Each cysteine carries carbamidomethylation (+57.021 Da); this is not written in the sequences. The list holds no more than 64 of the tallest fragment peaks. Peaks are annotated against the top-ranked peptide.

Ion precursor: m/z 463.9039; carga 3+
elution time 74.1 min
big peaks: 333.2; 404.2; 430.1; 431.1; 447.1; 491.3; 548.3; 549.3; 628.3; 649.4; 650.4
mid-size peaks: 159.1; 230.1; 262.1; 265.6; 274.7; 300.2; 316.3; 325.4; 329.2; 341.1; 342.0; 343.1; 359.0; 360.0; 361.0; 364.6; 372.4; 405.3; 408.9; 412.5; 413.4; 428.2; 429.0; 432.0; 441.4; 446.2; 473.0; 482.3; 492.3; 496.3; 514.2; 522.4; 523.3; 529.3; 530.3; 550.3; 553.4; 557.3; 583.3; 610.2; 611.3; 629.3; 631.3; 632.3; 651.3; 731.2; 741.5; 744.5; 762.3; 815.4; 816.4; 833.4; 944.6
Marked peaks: y2+ +SR 262.1 | y3+ +A 333.2 | y4+ +A 404.2 | y5+ +S 491.3 | y6+ +G 548.3 | y6++ 274.7 | y7+ +T 649.4 | y7++ 325.4 | y8+ +L 762.3 | y9+ +A 833.4 | b2+ +ND 230.1 | b3+ +V 329.2 | b4+ +V 428.2 | b5+ +E 557.3 | b6+ +A 628.3 | b7+ +L 741.5 | y6-H2O+ 530.3 | b6-NH3+ 611.3 | b9-H2O++ 441.4 | b11++ or a5+ 529.3 | y5+ M+1 492.3 | y6+ M+1 549.3 | y7+ M+1 650.4
Matches:
#1 NDVVEALTGSAASR | near certain, 99%
PTMs: none; Elemental formula: C56H96N18O23; Calculated mass: 1388.6896 Da; Intensity explained: 47%; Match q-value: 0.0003; Protein: Centriole and centriolar satellite protein OFD1 (OFD1, O75665); Protein positions: 711-724; Protein's organism: Homo sapiens; Neutral mass: 1388.690 Da; Order not fixed by the main ion series: N1-D2, S13-R14

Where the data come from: The analysed material came from Homo sapiens. Proteins were digested with trypsin. Spectra from Orbitrap Fusion, fragmentation method CID. MS2 resolution: low (0.5 m/z tolerance).